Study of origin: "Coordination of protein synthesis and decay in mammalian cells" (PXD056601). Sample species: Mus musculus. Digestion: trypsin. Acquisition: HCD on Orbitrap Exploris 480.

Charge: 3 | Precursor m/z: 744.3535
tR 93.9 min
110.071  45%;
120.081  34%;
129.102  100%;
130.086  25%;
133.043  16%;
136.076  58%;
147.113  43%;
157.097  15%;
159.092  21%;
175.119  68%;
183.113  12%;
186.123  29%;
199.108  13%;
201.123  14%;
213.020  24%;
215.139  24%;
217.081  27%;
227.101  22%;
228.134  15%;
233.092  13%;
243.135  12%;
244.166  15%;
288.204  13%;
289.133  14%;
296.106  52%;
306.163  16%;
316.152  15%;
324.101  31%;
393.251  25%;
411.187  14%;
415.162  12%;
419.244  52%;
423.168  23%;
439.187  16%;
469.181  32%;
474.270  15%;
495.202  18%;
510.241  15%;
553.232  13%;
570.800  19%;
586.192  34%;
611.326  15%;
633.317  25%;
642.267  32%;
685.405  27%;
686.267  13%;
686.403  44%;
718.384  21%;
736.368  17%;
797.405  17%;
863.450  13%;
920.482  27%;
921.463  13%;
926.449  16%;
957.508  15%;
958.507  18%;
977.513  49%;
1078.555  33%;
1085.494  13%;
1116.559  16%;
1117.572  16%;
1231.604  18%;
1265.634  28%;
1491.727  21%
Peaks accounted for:
F immonium 120.081
y1-H2O 129.102
y1-NH3 130.086
Y immonium 136.076
y1 147.113
b2 217.081
b3 316.152
y3 393.251
b7-H2O 642.267
y8 863.450
y9 920.482
y10 977.513
y11 1078.555
Ranked matches:
1. TDVESGASGYSVTGGGDQGIFVK, highly likely
Modifications: none; Chemical formula: C95H147N25O37; Calculated mass: 2230.0390 Da; Intensity explained: 30%; Cleavages seen: 8 of 22; Source protein: AHNAK nucleoprotein 2 (Ahnak2, A0A7N9VR94); Residues: 113-135; Organism: Mus musculus; Residues the ladder does not order: T1-D2, E4-V12, G16-I20, F21-V22